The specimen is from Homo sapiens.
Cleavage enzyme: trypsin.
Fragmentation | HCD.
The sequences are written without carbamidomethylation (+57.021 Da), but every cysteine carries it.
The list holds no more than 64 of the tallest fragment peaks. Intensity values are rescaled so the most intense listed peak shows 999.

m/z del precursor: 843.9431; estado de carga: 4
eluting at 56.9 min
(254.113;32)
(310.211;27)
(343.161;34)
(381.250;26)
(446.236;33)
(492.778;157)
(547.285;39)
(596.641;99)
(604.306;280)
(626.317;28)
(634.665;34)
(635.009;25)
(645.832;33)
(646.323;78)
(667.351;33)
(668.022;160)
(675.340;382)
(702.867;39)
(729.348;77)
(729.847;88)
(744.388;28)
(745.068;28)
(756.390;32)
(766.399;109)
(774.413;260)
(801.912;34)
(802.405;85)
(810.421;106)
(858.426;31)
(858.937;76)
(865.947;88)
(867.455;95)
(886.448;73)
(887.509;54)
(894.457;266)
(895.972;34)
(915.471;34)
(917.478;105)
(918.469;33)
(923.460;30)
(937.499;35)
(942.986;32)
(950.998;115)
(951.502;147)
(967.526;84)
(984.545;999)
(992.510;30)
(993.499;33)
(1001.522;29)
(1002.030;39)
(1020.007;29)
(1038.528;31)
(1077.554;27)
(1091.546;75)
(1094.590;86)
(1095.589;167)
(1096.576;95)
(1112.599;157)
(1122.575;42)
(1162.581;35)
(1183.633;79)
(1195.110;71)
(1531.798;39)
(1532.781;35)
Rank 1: APPSSSVTGAHVAQIQAQGITSTAQPLVAGTANGGK
Match probability: 0.99
Runners-up: none
PTMs: none; Molecular formula: C143H238N44O50; Calculated mass: 3371.7433 Da; Precursor error: -0.0 ppm; Backbone bonds with an ion: 19 of 35; Protein: Chromodomain-helicase-DNA-binding protein 8 (CHD8, Q9HCK8); Neutral mass: 3371.743 Da
Labelled peaks:
m/z 984.545: y11
m/z 675.340: y8
m/z 604.306: y7
m/z 894.457: b19++
m/z 774.413: y9
m/z 1095.589: y12-NH3
m/z 492.778: y11++
m/z 1112.599: y12
m/z 951.502: b20++ 13C
m/z 950.998: b20++
m/z 766.399: b16++
m/z 865.947: b18++
m/z 1094.590: y12-H2O
m/z 967.526: y11-NH3
m/z 1183.633: y13
m/z 1091.546: b12
m/z 1195.110: b25++
m/z 887.509: y10
m/z 1122.575: b24-NH3++
m/z 1002.030: b21++ 13C
m/z 547.285: y6
m/z 1531.798: b16
m/z 1162.581: b13
m/z 801.912: b17++
m/z 645.832: b14++
m/z 446.236: y5
m/z 756.390: y9-H2O
m/z 992.510: b21-H2O++
m/z 1001.522: b21++
m/z 626.317: b7
m/z 310.211: int PLV
m/z 381.250: int PLVA